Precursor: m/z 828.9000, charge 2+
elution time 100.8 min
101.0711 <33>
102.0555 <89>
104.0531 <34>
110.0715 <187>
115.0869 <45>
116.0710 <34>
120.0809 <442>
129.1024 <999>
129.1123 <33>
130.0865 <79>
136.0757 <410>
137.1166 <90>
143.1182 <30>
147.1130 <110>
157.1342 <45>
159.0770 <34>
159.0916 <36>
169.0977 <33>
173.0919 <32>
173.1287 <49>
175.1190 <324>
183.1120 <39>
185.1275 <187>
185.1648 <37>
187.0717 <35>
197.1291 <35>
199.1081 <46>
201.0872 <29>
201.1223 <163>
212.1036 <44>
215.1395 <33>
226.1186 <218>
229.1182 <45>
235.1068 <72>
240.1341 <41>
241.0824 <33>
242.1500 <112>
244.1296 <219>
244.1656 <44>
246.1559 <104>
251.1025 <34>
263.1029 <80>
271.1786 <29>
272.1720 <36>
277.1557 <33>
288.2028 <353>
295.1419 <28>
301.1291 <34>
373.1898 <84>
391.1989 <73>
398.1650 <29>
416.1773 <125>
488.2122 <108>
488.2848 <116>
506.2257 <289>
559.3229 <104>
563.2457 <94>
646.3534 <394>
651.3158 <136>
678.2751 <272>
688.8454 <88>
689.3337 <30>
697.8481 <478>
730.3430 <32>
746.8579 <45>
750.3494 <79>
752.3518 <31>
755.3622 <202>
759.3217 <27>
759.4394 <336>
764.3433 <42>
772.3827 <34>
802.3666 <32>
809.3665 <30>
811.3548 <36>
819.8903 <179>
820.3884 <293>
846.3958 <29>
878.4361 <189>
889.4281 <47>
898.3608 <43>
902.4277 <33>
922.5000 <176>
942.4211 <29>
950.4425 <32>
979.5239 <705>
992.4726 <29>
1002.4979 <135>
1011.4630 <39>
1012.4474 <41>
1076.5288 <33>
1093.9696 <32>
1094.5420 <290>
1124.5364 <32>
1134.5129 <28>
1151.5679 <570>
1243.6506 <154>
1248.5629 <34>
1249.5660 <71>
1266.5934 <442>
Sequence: FDKDGN[Deamidated]GYISAAELR 0.99
Calculated mass: 1655.7791 Da
Mass error: +3.8 ppm
Matched intensity: 65%
Bonds covered: 13 of 14
Order not fixed by the main ion series: A12-E13
Annotated peaks: 979.5239: y9, 1151.5679: y11, 697.8481: y13^2, 120.0809: immonium F, 1266.5934: y12, 136.0757: immonium Y, 646.3534: y6, 288.2028: y2, 759.4394: y7, 175.1190: y1, 820.3884: parent-17^2, 1094.5420: y10, 506.2257: b4, 678.2751: b6, 244.1296: int(DK), 755.3622: y14^2, 819.8903: parent-18^2, 922.5000: y8, 201.1223: int(IS), 416.1773: int(DKDG), 488.2848: y4, 488.2122: b4-18, 559.3229: y5, 563.2457: b5, 102.0555: immonium E, 688.8454: y13-18^2, 373.1898: b3-18, 263.1029: b2, 391.1989: b3, 235.1068: a2, 1249.5660: y12-17, 173.1287: int(IS-28), 746.8579: y14-17^2, 898.3608: b8, 183.1120: int(IS-18), 159.0770: int(SA), 277.1557: int(YI), 1076.5288: y10-18, 129.1123: immonium R, 173.0919: int(AE-28), 689.3337: y13-17^2, 201.0872: int(AE), 271.1786: y2-17

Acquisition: Organism(s): Homo sapiens. Recorded for this sample: material: prostate tissue, formalin-fixed paraffin-embedded; method: Super-SILAC spike-in standard, SAX fractionation, Q Exactive; extract: whole cell protein extract, FASP digest. Dissociation method: HCD.